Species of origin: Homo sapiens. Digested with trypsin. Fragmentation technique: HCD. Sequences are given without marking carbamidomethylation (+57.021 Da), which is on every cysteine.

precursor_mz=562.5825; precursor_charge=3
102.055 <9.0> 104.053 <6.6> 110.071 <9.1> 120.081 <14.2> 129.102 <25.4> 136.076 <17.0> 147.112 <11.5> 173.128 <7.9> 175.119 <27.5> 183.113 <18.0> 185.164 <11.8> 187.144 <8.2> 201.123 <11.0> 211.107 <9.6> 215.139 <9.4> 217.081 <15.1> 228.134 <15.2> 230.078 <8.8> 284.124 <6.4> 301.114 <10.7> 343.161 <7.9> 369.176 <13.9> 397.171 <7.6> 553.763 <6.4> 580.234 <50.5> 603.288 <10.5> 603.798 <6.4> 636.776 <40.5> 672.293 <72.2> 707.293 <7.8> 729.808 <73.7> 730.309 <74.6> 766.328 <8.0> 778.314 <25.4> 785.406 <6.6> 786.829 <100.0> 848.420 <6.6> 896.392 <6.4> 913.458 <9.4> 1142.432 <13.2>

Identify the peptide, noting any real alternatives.
INDALSCEYECRR (near certain)

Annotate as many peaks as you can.
  102.06 E immonium
  136.08 Y immonium
  173.13 int(LS-CO)
  175.12 y1
  183.11 int(LS-H2O)
  201.12 int(LS)
  211.11 b2-NH3
  228.13 b2
  230.08 int(ND)
  301.11 int(NDA)
  343.16 b3
  397.17 b4-NH3
  580.23 y8 2+
  636.78 y9 2+
  672.29 y10 2+
  729.81 y11 2+
  730.31 y11 2+ isotope
  766.33 y5-NH3
  778.31 y12-NH3 2+
  786.83 y12 2+
  1142.43 y8-NH3

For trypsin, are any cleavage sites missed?
Yes; the enzyme missed 1, after R12.